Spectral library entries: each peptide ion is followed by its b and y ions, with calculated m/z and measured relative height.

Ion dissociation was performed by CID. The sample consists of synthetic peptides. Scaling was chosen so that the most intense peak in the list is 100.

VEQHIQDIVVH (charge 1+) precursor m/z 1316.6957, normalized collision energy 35
- 467.298 / 1% (y4)
- 494.236 / 3% (b4)
- 582.325 / 1% (y5)
- 607.320 / 12% (b5)
- 710.383 / 3% (y6)
- 735.378 / 7% (b6)
- 823.467 / 3% (y7)
- 850.405 / 29% (b7)
- 960.526 / 4% (y8)
- 963.489 / 51% (b8)
- 1062.558 / 80% (b9)
- 1088.585 / 3% (y9)
- 1161.626 / 100% (b10)
- 1217.627 / 1% (y10)

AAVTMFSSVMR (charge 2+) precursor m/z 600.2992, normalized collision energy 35
- 175.119 / 2% (y1)
- 242.150 / 7% (b3)
- 290.150 / 1% (y5^2+)
- 306.159 / 10% (y2)
- 343.198 / 9% (b4)
- 405.228 / 11% (y3)
- 429.204 / 3% (y7^2+)
- 474.238 / 37% (b5)
- 479.728 / 5% (y8^2+)
- 492.260 / 62% (y4)
- 529.262 / 43% (y9^2+)
- 564.781 / 8% (y10^2+)
- 579.292 / 50% (y5)
- 621.307 / 23% (b6)
- 708.339 / 32% (b7)
- 726.360 / 100% (y6)
- 795.371 / 6% (b8)
- 857.401 / 33% (y7)
- 894.439 / 6% (b9)
- 958.448 / 46% (y8)
- 1025.479 / 7% (b10)
- 1057.517 / 5% (y9)
- 1128.554 / 1% (y10)

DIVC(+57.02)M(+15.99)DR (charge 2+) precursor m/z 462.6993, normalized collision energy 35
- 175.119 / 1% (y1)
- 229.118 / 42% (b2)
- 290.146 / 4% (y2)
- 299.110 / 2% (y4^2+)
- 328.187 / 21% (b3)
- 348.644 / 91% (y5^2+)
- 405.186 / 2% (y6^2+)
- 437.181 / 10% (y3)
- 488.217 / 3% (b4)
- 597.212 / 66% (y4)
- 635.253 / 3% (b5)
- 696.280 / 100% (y5)
- 750.280 / 2% (b6)
- 809.364 / 1% (y6)

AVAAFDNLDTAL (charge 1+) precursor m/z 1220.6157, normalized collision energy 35
- 419.214 / 1% (y4)
- 460.255 / 1% (b5)
- 532.298 / 1% (y5)
- 575.282 / 2% (b6)
- 646.341 / 2% (y6)
- 689.325 / 2% (b7)
- 761.368 / 1% (y7)
- 802.409 / 14% (b8)
- 908.436 / 4% (y8)
- 917.436 / 14% (b9)
- 979.473 / 5% (y9)
- 1018.484 / 35% (b10)
- 1050.510 / 5% (y10)
- 1089.521 / 100% (b11)
- 1149.579 / 1% (y11)

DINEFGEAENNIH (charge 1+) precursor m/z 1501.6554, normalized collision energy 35
- 472.204 / 2% (b4)
- 497.247 / 16% (y4)
- 619.272 / 5% (b5)
- 626.289 / 13% (y5)
- 676.294 / 3% (b6)
- 697.326 / 35% (y6)
- 805.336 / 12% (b7)
- 826.369 / 5% (y7)
- 876.373 / 12% (b8)
- 883.390 / 37% (y8)
- 1005.416 / 22% (b9)
- 1030.459 / 36% (y9)
- 1119.459 / 12% (b10)
- 1159.501 / 16% (y10)
- 1233.502 / 31% (b11)
- 1273.544 / 30% (y11)
- 1346.586 / 100% (b12)
- 1386.628 / 74% (y12)